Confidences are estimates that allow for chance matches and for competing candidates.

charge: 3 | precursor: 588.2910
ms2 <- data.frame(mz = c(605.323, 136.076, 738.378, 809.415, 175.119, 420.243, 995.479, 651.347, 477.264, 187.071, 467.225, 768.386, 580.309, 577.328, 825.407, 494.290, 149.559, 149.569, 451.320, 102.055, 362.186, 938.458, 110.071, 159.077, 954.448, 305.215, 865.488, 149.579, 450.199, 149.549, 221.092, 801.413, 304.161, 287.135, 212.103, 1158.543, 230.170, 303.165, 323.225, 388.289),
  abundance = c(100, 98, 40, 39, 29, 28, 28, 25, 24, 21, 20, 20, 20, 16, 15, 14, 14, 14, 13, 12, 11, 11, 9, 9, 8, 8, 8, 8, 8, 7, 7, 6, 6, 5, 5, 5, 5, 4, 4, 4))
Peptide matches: {"[+304.2071]-N[+0.9840]GQYGEASALYER": 0.99}
Formula: C70[13C]7H116N18[15N]2O27
Calculated monoisotopic mass: 1761.8494 Da
Error: +1.0 ppm
Matched intensity: 83%
Protein match: Mitochondrial import receptor subunit TOM34 (Tomm34, Q9CYG7)
Residues: 22-34
Neutral mass: 1761.851 Da
Labelled peaks: 102.055 = immonium E; 136.076 = immonium Y; 159.077 = int AS; 175.119 = y1; 187.071 = int GE; 221.092 = int YG; 287.135 = y2-NH3; 304.161 = y2; 305.215 = intact tag; 420.243 = b1; 450.199 = y3-NH3; 467.225 = y3; 477.264 = b2; 577.328 = a3; 580.309 = y4; 605.323 = b3; 651.347 = y5; 738.378 = y6; 768.386 = b4; 809.415 = y7; 825.407 = b5; 938.458 = y8; 954.448 = b6; 995.479 = y9; 1158.543 = y10

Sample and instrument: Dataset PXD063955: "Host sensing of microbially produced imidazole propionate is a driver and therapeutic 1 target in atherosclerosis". The sample is from Mus musculus. Cleaved with trypsin. MS2 spectra: HCD, acquired on Orbitrap Fusion.